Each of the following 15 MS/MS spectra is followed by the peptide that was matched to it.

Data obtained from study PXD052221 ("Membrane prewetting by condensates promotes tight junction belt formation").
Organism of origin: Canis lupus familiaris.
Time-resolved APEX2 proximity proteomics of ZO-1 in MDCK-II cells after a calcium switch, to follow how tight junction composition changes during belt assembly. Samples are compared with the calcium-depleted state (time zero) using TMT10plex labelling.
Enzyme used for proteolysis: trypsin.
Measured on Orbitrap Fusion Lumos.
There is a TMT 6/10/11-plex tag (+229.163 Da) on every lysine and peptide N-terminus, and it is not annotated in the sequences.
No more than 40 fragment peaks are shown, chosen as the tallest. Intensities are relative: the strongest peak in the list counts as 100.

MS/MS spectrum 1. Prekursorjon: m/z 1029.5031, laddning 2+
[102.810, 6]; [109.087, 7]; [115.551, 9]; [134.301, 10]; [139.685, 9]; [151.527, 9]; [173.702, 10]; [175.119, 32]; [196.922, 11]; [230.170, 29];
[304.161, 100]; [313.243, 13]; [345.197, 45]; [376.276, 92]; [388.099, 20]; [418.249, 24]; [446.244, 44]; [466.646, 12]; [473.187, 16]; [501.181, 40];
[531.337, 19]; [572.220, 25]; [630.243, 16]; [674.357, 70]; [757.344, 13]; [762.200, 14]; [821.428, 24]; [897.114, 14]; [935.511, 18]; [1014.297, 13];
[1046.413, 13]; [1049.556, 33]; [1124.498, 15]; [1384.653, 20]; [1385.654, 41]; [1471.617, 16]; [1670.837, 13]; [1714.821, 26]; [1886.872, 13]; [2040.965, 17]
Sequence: DTIDFLNYTVNNDER - 99%
What each peak is: 175.12 -> y1; 230.17 -> whole tag; 304.16 -> y2; 345.20 -> b1; 418.25 -> a2; 446.24 -> b2; 531.34 -> a3; 630.24 -> y5-17; 674.36 -> b4; 821.43 -> b5; 1124.50 -> y9; 1384.65 -> y11

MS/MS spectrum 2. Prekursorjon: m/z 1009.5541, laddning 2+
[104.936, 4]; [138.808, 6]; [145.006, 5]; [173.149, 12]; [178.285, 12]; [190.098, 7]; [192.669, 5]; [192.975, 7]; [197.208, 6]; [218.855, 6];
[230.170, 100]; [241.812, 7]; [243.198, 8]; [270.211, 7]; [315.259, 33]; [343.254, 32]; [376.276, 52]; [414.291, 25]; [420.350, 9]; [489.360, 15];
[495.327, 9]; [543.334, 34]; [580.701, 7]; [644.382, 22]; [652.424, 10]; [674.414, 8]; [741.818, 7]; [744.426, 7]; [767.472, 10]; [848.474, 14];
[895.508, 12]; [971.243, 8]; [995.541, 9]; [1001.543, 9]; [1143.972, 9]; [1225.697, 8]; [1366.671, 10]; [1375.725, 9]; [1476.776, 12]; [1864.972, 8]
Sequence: IAETFGFQENYIK - 99%
What each peak is: 230.17 -> whole tag; 315.26 -> a1; 343.25 -> b1; 376.28 -> y1; 414.29 -> b2; 489.36 -> y2; 543.33 -> b3; 644.38 -> b4; 652.42 -> y3; 848.47 -> b6; 895.51 -> y5; 995.54 -> b7

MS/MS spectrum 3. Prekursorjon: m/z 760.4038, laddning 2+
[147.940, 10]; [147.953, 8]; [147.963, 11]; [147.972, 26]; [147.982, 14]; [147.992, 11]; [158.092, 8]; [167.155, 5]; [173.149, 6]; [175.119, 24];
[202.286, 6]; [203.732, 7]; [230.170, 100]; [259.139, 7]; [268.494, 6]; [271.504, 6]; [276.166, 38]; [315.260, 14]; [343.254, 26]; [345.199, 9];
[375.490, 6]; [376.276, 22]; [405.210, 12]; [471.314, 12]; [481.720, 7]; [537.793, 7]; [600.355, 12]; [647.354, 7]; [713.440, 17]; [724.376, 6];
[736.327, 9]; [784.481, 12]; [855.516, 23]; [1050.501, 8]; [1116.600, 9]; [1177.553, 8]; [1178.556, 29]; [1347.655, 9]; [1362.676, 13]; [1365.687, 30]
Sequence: IQELAAMEETR - 99%
What each peak is: 158.09 -> y1-17; 175.12 -> y1; 230.17 -> whole tag; 259.14 -> y2-17; 276.17 -> y2; 315.26 -> a1; 343.25 -> b1; 405.21 -> y3; 471.31 -> b2; 600.36 -> b3; 713.44 -> b4; 736.33 -> y6; 784.48 -> b5; 855.52 -> b6; 1177.55 -> y10

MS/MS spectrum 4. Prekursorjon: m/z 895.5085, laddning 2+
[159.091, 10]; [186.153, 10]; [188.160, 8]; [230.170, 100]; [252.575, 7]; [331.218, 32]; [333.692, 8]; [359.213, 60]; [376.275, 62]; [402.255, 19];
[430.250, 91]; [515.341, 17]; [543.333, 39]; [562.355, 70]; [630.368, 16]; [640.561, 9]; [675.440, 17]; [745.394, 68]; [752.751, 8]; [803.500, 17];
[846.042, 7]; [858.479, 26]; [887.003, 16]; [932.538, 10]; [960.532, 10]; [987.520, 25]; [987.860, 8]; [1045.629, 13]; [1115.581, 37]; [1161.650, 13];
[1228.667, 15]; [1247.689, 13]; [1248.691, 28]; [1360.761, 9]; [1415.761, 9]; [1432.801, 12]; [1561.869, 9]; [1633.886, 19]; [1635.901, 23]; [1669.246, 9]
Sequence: EAISDLEQLWK - 99%
What each peak is: 159.09 -> immonium W; 230.17 -> whole tag; 331.22 -> a1; 359.21 -> b1; 376.28 -> y1; 402.26 -> a2; 430.25 -> b2; 515.34 -> a3; 543.33 -> b3; 562.36 -> y2; 630.37 -> b4; 675.44 -> y3; 745.39 -> b5; 803.50 -> y4; 858.48 -> b6; 887.00 -> precursor-17^2; 932.54 -> y5; 987.52 -> b7; 1045.63 -> y6; 1115.58 -> b8; 1228.67 -> b9; 1247.69 -> y8; 1360.76 -> y9

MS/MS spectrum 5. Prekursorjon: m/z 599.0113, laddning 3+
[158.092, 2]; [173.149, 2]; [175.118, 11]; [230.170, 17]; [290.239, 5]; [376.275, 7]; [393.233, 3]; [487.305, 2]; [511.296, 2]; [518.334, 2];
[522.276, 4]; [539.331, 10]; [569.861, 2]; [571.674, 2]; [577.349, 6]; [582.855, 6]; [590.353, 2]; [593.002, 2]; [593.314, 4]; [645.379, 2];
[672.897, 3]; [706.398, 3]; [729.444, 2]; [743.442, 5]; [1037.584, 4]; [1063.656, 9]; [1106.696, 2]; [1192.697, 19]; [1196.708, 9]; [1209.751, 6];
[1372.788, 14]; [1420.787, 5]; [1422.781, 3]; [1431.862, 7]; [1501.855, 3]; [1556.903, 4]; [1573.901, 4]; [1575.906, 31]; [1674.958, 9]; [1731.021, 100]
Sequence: YEALKEPM[Oxidation]IAR - 99%
What each peak is: 158.09 -> y1-17; 175.12 -> y1; 230.17 -> whole tag; 393.23 -> b1; 522.28 -> b2; 539.33 -> y5-64; 593.00 -> precursor-18^3; 593.31 -> b3; 645.38 -> b7^2; 706.40 -> b4; 1063.66 -> b5; 1192.70 -> b6; 1209.75 -> y9-64; 1372.79 -> b8-64; 1556.90 -> b10-64

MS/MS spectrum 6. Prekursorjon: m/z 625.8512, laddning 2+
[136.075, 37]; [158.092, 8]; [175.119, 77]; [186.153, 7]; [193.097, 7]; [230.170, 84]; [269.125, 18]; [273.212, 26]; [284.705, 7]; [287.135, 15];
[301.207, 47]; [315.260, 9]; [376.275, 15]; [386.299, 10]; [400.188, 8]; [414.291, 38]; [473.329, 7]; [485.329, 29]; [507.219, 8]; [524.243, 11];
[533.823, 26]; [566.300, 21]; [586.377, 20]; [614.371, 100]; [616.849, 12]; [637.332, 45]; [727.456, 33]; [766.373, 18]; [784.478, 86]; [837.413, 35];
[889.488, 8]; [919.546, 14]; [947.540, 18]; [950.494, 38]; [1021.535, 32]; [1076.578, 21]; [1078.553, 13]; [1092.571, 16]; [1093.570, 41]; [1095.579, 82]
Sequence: ALAELGYER - 99%
What each peak is: 136.08 -> immonium Y; 158.09 -> y1-17; 175.12 -> y1; 230.17 -> whole tag; 273.21 -> a1; 287.14 -> y2-17; 301.21 -> b1; 386.30 -> a2; 414.29 -> b2; 485.33 -> b3; 507.22 -> y4-17; 524.24 -> y4; 586.38 -> a4; 614.37 -> b4; 616.85 -> precursor-18^2; 637.33 -> y5; 727.46 -> b5; 766.37 -> y6; 784.48 -> b6; 837.41 -> y7; 919.55 -> a7; 947.54 -> b7; 950.49 -> y8; 1076.58 -> b8

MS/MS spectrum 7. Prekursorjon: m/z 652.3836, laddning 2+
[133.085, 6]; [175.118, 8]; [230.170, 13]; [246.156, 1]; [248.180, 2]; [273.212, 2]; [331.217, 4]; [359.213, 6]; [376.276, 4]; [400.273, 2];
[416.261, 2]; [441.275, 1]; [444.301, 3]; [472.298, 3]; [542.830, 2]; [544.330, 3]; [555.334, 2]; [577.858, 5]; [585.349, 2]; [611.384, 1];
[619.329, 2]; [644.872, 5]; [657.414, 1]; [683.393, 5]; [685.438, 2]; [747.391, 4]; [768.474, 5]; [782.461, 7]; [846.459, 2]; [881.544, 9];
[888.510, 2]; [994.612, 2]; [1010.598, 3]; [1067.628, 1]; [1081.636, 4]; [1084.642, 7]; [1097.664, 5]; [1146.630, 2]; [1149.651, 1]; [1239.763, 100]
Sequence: ELM[Oxidation]QVVLAR - 99%
What each peak is: 175.12 -> y1; 230.17 -> whole tag; 246.16 -> y2; 331.22 -> a1; 359.21 -> b1; 444.30 -> a2; 472.30 -> b2; 555.33 -> b3-64; 619.33 -> b3; 683.39 -> b4-64; 685.44 -> y6; 747.39 -> b4; 768.47 -> y7-64; 782.46 -> b5-64; 846.46 -> b5; 994.61 -> b7-64

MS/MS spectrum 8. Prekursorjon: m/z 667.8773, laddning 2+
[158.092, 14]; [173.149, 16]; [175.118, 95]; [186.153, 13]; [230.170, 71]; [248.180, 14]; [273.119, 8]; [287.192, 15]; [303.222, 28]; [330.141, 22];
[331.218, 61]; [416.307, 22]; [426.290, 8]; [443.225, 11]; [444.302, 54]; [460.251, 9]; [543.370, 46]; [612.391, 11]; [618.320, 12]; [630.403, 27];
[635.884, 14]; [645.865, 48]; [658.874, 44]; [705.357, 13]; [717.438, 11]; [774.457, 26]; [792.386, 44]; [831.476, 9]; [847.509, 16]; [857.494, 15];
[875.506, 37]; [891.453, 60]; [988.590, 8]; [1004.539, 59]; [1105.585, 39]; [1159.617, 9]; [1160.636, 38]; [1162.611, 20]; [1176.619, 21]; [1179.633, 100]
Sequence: TIVSSGTLGDR - 99%
What each peak is: 158.09 -> y1-17; 175.12 -> y1; 230.17 -> whole tag; 273.12 -> y2-17; 303.22 -> a1; 330.14 -> y3-17; 331.22 -> b1; 416.31 -> a2; 426.29 -> b2-18; 443.23 -> y4-17; 444.30 -> b2; 460.25 -> y4; 543.37 -> b3; 612.39 -> b4-18; 618.32 -> y6; 630.40 -> b4; 658.87 -> precursor-18^2; 705.36 -> y7; 717.44 -> b5; 774.46 -> b6; 792.39 -> y8; 847.51 -> a7; 857.49 -> b7-18; 875.51 -> b7; 891.45 -> y9; 988.59 -> b8; 1004.54 -> y10; 1160.64 -> b10

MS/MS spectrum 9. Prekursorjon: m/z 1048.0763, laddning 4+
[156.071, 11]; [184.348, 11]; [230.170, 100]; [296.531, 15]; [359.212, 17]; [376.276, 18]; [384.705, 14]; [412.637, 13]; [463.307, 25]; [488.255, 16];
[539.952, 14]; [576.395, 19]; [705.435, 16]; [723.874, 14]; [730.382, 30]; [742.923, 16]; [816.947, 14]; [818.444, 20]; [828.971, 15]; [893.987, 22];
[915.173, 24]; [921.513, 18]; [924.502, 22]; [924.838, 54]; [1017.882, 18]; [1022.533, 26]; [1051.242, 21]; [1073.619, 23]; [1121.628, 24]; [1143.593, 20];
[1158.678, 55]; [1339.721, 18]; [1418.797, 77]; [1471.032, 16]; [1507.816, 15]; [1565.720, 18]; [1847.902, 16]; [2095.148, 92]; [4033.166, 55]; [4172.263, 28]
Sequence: EEIEAKPTQATEEELEQKPTVTVSEELSK - 99%
What each peak is: 230.17 -> whole tag; 359.21 -> b1; 376.28 -> y1; 463.31 -> y2; 488.26 -> b2; 576.40 -> y3; 705.44 -> y4; 730.38 -> b4; 742.92 -> b9^2; 828.97 -> b11^2; 921.51 -> y6; 924.50 -> b18^3; 924.84 -> b18^3+i; 1022.53 -> b14^2; 1073.62 -> y15^2; 1121.63 -> y8; 1143.59 -> b16^2; 1158.68 -> b6; 1418.80 -> y11; 2095.15 -> precursor^2

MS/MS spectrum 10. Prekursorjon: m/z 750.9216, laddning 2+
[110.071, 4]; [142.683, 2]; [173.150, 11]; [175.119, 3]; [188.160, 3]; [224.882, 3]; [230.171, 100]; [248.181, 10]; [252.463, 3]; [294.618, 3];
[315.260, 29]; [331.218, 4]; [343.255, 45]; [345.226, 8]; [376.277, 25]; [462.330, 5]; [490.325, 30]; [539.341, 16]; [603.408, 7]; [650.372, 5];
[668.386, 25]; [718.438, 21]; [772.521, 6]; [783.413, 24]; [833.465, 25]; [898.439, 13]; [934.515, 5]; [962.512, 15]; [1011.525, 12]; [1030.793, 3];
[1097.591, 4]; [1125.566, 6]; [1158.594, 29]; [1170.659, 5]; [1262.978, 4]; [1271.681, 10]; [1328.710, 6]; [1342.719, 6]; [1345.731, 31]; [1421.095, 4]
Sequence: IFIDDEYK - 99%
What each peak is: 230.17 -> whole tag; 315.26 -> a1; 343.26 -> b1; 376.28 -> y1; 462.33 -> a2; 490.33 -> b2; 539.34 -> y2; 603.41 -> b3; 650.37 -> y3-18; 668.39 -> y3; 718.44 -> b4; 783.41 -> y4; 833.47 -> b5; 898.44 -> y5; 934.52 -> a6; 962.51 -> b6; 1011.53 -> y6; 1125.57 -> b7; 1158.59 -> y7

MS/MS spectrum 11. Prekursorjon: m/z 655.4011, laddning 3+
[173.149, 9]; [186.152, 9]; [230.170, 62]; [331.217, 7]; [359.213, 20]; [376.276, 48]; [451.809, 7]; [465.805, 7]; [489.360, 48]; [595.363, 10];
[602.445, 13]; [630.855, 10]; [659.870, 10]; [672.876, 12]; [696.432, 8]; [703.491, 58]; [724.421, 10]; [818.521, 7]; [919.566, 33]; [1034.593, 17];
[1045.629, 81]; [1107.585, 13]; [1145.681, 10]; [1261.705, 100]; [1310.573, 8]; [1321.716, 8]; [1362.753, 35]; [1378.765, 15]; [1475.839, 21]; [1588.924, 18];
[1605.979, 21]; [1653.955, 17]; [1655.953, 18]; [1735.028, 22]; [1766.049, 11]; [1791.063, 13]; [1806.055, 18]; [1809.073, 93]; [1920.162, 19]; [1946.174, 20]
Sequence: ETIKDTDTILK - 99%
What each peak is: 230.17 -> whole tag; 331.22 -> a1; 359.21 -> b1; 376.28 -> y1; 465.81 -> b4^2; 489.36 -> y2; 602.45 -> y3; 672.88 -> b8-18^2; 696.43 -> y8^2; 703.49 -> y4; 818.52 -> y5; 919.57 -> y6; 1034.59 -> y7; 1045.63 -> b5; 1261.71 -> b7; 1362.75 -> b8; 1475.84 -> b9; 1588.92 -> b10; 1605.98 -> y10

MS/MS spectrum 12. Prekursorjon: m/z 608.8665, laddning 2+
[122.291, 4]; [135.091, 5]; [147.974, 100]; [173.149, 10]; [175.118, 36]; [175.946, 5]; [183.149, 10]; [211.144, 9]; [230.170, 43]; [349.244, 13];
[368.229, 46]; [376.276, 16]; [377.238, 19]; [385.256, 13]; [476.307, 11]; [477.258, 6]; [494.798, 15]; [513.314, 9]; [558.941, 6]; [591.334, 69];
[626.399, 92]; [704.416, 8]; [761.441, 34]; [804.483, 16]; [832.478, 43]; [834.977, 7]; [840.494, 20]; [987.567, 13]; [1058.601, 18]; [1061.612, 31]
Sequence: FVDLGAPLR - 99%
What each peak is: 175.12 -> y1; 183.15 -> internal-PL-28; 211.14 -> internal-PL; 230.17 -> whole tag; 349.24 -> a1; 368.23 -> y3-17; 377.24 -> b1; 385.26 -> y3; 476.31 -> b2; 513.31 -> y5; 591.33 -> b3; 626.40 -> y6; 704.42 -> b4; 761.44 -> b5; 804.48 -> a6; 832.48 -> b6; 840.49 -> y8

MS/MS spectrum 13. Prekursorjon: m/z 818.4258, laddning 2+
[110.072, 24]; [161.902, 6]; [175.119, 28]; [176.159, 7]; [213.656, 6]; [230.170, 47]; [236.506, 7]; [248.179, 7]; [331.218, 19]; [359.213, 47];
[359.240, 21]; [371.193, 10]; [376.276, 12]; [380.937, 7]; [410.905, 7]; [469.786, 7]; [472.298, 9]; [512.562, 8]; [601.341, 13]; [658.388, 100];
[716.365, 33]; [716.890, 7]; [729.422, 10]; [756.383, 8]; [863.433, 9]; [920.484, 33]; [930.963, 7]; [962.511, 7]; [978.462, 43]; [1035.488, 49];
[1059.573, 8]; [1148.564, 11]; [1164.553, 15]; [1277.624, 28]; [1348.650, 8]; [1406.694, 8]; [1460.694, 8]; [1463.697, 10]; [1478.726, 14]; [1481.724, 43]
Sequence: EIEDFDGLEALR - 99%
What each peak is: 175.12 -> y1; 230.17 -> whole tag; 331.22 -> a1; 359.21 -> b1; 359.24 -> y3; 371.19 -> internal-GLEA; 472.30 -> b2; 601.34 -> b3; 658.39 -> y6; 716.37 -> b4; 756.38 -> y7-17; 863.43 -> b5; 920.48 -> y8; 978.46 -> b6; 1035.49 -> b7; 1148.56 -> b8; 1164.55 -> y10; 1348.65 -> b10

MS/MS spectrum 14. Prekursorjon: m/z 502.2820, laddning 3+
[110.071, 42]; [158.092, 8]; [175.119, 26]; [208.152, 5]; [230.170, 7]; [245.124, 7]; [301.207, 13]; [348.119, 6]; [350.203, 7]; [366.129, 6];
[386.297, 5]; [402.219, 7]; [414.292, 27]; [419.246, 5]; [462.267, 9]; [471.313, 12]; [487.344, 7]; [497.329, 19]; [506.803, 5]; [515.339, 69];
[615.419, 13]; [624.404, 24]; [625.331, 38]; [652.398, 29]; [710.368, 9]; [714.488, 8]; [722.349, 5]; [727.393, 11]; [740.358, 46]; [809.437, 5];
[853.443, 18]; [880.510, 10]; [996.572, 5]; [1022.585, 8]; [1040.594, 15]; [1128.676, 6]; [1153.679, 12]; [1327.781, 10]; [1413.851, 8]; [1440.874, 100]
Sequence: ALTHIDYSLSR - 99%
What each peak is: 110.07 -> immonium H; 158.09 -> y1-17; 175.12 -> y1; 230.17 -> whole tag; 245.12 -> y2-17; 301.21 -> b1; 348.12 -> internal-DYS-18; 366.13 -> internal-DYS; 386.30 -> a2; 402.22 -> y10^3; 414.29 -> b2; 462.27 -> y4; 487.34 -> a3; 497.33 -> b3-18; 515.34 -> b3; 624.40 -> a4; 625.33 -> y5; 652.40 -> b4; 722.35 -> y6-18; 740.36 -> y6; 853.44 -> y7; 880.51 -> b6

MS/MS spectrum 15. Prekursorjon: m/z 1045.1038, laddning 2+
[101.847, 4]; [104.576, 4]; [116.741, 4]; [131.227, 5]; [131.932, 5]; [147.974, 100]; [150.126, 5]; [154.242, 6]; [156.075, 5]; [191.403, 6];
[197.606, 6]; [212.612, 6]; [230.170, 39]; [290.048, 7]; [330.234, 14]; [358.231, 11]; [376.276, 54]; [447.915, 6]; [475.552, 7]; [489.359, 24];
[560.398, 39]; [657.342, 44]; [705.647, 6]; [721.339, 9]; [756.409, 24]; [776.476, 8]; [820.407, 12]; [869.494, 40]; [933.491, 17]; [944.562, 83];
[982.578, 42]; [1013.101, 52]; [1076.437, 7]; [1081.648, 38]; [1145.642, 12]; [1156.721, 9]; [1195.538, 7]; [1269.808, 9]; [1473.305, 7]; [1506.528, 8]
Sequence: QM[Oxidation]TDVLLVPATDALK - 99%
What each peak is: 230.17 -> whole tag; 330.23 -> a1; 358.23 -> b1; 376.28 -> y1; 489.36 -> y2; 560.40 -> y3; 657.34 -> b4-64; 721.34 -> b4; 756.41 -> b5-64; 776.48 -> y5; 820.41 -> b5; 869.49 -> b6-64; 933.49 -> b6; 944.56 -> y7; 982.58 -> b7-64; 1013.10 -> precursor-64^2; 1081.65 -> b8-64; 1145.64 -> b8; 1156.72 -> y9; 1269.81 -> y10